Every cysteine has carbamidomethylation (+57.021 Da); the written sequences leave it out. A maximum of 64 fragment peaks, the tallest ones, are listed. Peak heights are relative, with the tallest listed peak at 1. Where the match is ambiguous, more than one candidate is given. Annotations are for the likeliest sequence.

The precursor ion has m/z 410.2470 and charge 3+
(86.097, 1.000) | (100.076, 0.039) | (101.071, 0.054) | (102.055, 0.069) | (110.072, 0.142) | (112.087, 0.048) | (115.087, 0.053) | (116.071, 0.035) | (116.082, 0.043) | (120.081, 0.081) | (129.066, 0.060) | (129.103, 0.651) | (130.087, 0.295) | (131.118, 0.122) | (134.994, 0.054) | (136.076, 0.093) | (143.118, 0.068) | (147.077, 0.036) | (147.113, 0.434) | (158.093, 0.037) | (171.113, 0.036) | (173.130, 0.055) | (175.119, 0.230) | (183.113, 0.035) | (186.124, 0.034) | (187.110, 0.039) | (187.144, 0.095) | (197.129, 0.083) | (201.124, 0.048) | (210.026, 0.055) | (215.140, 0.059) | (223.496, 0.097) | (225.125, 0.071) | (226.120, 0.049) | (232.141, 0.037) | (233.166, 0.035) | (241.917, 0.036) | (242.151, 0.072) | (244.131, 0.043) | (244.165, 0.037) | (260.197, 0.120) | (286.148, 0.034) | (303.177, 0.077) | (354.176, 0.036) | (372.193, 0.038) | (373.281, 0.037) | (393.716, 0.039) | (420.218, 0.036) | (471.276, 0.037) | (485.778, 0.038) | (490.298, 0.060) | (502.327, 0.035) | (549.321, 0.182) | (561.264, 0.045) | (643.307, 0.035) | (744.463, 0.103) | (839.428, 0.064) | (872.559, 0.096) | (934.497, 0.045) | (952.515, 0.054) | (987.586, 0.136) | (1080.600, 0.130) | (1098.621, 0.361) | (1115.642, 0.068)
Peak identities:
* 86.097 = L/I immonium
* 129.103 = y1-H2O+
* 147.113 = y1+
* 1098.621 = y9-NH3+
* 130.087 = y1-NH3+
* 549.321 = y9-H2O++
* 987.586 = y8+
* 260.197 = y2+
* 744.463 = y6+
* 872.559 = y7+
* 187.144 = y3++
* 242.151 = b2+
* 225.125 = b2-NH3+
* 102.055 = E immonium
* 1115.642 = y9+
* 839.428 = b7-NH3+
* 952.515 = b8-NH3+
* 101.071 = Q immonium
* 244.131 = internal DK
* 485.778 = y8-NH3++
* 373.281 = y3+
* 420.218 = b7-NH3++
* 502.327 = y4+
Putative peptide: LQDKNKEIIK, 99%
Formula: C54H97N15O17
Calculated monoisotopic mass: 1227.7187 Da
Precursor error: +0.4 ppm
Matched intensity: 63%
Bonds covered: 8 of 9
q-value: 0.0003
Taxon: Saccharomyces cerevisiae
Observed mass: 1227.719 Da
Order taken from the database: N5-K6

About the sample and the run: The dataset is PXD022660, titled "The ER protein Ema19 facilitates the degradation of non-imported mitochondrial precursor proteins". The study's record names Chlamydomonas reinhardtii and Saccharomyces cerevisiae. Cleavage enzyme: trypsin. The instrument used was Q Exactive HF. Note that fragments of known charge are reported as if singly charged.